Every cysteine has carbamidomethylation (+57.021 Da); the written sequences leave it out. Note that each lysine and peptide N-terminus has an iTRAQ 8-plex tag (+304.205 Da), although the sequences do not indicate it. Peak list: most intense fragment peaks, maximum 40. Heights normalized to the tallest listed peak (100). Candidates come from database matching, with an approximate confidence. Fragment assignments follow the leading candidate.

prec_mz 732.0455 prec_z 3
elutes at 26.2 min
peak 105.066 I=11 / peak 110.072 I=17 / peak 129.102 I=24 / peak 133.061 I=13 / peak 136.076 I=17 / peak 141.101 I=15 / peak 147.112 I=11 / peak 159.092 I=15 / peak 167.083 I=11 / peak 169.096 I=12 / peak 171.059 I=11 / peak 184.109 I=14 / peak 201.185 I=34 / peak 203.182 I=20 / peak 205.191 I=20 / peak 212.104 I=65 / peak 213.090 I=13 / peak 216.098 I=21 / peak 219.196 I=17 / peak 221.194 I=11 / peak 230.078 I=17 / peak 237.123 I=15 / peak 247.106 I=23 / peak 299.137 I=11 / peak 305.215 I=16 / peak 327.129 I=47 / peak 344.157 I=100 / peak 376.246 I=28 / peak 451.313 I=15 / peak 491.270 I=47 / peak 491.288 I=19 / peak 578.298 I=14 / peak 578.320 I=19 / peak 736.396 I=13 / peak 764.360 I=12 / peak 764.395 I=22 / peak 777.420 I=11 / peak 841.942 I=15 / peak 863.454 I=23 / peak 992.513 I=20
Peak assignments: y1+ (133.061), y2+ (247.106), y3+ (344.157), b1+ (376.246), b2+ (491.270), b3+ (578.298), b4+ (764.395), b5+ (863.454), b6+ (992.513), b8++ (777.420), b9++ (841.942), y2-NH3+ (230.078), y3-NH3+ (327.129), a4+ (736.396), internal-PA-CO (141.101), internal-PA (169.096), internal-PN-CO (184.109), internal-PN (212.104), imm W (159.092)
Peptide: ADSWVEKEEPAPNN (confident, 99%)
Modified residues: only the fixed ones; Theoretical neutral mass: 2193.1163 Da; Precursor mass error: -0.8 ppm; Share of listed intensity explained: 60%; Bonds covered: 11 of 13; Taxon: Felis catus

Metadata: Sample: Felis catus. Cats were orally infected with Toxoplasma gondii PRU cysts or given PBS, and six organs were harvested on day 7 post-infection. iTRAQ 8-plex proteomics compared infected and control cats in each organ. Proteins were proteolysed with trypsin. Instrument of acquisition: TripleTOF 5600.